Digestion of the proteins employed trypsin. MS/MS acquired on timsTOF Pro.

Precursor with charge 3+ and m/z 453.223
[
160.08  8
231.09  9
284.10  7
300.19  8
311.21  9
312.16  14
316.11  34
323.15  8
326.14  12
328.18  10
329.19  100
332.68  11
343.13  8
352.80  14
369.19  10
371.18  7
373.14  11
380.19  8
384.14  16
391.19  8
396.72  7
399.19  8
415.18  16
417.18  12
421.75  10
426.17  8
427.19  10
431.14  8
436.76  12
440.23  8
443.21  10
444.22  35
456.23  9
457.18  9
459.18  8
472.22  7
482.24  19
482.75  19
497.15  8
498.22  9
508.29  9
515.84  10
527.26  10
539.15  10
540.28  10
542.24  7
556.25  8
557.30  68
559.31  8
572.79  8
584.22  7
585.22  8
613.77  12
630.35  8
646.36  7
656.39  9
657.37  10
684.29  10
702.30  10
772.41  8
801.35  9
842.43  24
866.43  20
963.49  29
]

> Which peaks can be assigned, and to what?
329.19 is y3 | 557.30 is y5 | 444.22 is y4 | 316.11 is b3 | 842.43 is y8 | 415.18 is b4 | 312.16 is y3-NH3 | 540.28 is y5-NH3 | 702.30 is b7 | 427.19 is y4-NH3 | 684.29 is b7-H2O | 498.22 is b5-H2O | 801.35 is b8

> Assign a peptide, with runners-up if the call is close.
* GEEVTDAVLDGPR | 0.99

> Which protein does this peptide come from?
Ornithine carbamoyltransferase (argF, Q9A653), residues 273 to 285.

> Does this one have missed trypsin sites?
No missed cleavages.